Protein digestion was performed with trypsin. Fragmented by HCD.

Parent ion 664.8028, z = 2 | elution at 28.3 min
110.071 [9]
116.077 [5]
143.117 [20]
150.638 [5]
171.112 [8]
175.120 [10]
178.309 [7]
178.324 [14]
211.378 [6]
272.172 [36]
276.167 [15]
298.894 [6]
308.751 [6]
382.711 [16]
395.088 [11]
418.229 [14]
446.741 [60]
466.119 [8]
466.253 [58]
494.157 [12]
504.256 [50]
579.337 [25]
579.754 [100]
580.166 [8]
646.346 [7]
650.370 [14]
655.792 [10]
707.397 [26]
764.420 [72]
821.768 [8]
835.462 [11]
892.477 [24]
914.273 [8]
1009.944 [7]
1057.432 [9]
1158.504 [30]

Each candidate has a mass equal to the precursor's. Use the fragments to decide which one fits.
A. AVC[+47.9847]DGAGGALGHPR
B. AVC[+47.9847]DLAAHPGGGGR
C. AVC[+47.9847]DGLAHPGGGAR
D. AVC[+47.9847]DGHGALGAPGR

Choice A (AVC[+47.9847]DGAGGALGHPR). Tally of matched b and y ions: 18 for A, 7 for B, 10 for C and 10 for D.

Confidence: fairly confident
Assigned peaks: 110.071 imm H; 143.117 a2; 171.112 b2; 175.120 y1; 272.172 y2; 382.711 y8++; 395.088 internal C[+47.9847]DGA; 418.229 y9++; 446.741 y10++; 466.253 y4; 494.157 b5; 504.256 y11++; 579.337 y5; 579.754 y12++; 650.370 y6; 655.792 parent-H2O++; 707.397 y7; 764.420 y8; 835.462 y9; 892.477 y10; 1057.432 b12; 1158.504 y12